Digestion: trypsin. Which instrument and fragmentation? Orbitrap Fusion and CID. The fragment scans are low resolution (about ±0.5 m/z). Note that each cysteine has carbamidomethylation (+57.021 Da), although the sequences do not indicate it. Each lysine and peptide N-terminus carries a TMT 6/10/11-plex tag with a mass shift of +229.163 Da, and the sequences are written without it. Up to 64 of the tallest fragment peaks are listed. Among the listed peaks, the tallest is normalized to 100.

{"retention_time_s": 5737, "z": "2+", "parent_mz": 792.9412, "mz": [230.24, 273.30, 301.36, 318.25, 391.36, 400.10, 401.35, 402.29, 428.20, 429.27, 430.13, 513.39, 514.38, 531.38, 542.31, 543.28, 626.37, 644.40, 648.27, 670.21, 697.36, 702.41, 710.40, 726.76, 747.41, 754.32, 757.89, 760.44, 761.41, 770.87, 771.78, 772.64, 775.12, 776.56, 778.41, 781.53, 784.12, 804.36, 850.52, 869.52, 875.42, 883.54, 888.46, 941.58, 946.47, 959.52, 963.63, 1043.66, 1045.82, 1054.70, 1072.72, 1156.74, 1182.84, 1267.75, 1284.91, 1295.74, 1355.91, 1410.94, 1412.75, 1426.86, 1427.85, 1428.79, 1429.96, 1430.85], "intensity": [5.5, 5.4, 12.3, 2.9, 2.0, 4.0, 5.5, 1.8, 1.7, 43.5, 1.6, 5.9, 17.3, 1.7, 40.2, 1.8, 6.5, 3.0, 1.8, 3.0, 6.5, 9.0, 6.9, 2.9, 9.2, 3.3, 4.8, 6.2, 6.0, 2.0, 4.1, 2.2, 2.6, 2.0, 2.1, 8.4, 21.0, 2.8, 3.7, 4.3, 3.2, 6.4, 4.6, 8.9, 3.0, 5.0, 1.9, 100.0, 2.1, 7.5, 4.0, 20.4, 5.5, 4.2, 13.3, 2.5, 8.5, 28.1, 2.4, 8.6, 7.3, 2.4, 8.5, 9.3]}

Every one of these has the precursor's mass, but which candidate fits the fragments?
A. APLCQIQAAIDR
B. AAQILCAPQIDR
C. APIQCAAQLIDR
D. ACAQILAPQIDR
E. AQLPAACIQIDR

E fits best.

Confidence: almost certain
Peak assignments: {"b1": 301.36, "a2": 401.35, "b2": 429.27, "b2 iso1": 430.13, "a3 or y4-NH3": 514.38, "y4": 531.38, "b3": 542.31, "b3 iso1": 543.28, "y5-H2O": 626.37, "y5": 644.40, "b5": 710.40, "b6": 781.53, "precursor-H2O^2+": 784.12, "y6": 804.36, "y7": 875.42, "b7": 941.58, "y8": 946.47, "y9": 1043.66, "b8": 1054.70, "y10": 1156.74, "b9": 1182.84, "y11": 1284.91, "b10": 1295.74, "b11": 1410.94}